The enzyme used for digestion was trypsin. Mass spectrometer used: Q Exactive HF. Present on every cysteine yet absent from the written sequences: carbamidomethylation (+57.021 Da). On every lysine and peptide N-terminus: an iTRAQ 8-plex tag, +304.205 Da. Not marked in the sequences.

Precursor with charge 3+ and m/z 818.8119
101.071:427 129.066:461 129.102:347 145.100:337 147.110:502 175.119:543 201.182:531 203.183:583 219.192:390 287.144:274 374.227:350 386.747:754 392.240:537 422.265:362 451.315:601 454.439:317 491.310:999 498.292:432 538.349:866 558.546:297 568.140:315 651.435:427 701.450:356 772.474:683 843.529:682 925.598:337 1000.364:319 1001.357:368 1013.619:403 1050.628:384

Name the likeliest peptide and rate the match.
SVPLAATSM[Oxidation]LITQGLISK (secure)

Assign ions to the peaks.
mz,ion
101.071,imm(Q)
392.240,b(1)
451.315,y(1)
491.310,b(2)
538.349,y(2)
651.435,y(3)
701.450,b(4)
772.474,b(5)
843.529,b(6)
1050.628,y(7)

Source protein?
OCIA domain-containing protein 1 (OCIAD1, A0A452FY19), residues 47 to 64.

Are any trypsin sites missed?
None.